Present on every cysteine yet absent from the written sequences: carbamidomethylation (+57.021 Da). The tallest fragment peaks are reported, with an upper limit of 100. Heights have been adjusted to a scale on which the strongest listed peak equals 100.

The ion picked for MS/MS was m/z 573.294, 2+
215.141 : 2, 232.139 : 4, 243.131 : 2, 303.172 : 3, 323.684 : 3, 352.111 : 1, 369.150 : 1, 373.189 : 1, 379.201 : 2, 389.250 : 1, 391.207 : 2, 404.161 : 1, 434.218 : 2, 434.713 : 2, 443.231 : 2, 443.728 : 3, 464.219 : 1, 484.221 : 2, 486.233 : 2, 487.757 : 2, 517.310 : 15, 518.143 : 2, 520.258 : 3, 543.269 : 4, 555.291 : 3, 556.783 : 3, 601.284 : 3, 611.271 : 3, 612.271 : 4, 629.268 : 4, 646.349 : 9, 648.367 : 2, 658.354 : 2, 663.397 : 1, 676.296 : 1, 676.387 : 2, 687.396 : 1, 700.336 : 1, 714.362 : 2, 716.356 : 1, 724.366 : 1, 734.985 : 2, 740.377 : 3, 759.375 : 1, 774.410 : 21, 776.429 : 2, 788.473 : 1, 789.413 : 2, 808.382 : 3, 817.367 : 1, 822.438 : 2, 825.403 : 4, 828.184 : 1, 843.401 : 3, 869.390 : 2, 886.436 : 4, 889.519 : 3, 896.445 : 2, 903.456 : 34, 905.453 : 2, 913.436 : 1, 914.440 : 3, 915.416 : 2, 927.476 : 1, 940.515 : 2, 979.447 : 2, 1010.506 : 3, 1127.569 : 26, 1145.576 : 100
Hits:
1) ELEQEK[hydroxyisobutyryl]AGR, 0.90
PTMs: hydroxyisobutyrylation on K6
Matched intensity: 65%
Bonds covered: 7 of 8
Precursor neutral mass: 1144.573 Da
Peak identities:
| m/z | ion |
|---|---|
| 1145.576 | p |
| 903.456 | y7 |
| 774.410 | y6 |
| 517.310 | y4 |
| 646.349 | y5 |
| 825.403 | b6-H2O |
| 886.436 | y7-NH3 |
| 232.139 | y2 |
| 629.268 | b5 |
| 843.401 | b6 |
| 303.172 | y3 |
| 323.684 | y5++ |
| 611.271 | b5-H2O |
| 914.440 | b7 |
| 443.231 | y7-H2O++ |
| 379.201 | y6-NH3++ |
| 486.233 | b8++ |
| 243.131 | b2 |
| 896.445 | b7-H2O |
| 215.141 | a2 |

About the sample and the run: This sample is of Mus musculus origin. Conditions of this sample: material: kidney. Proteolysis: trypsin. Data were collected on timsTOF Pro. Processing: isotope clusters collapsed and converted to charge 1; other peaks left as measured.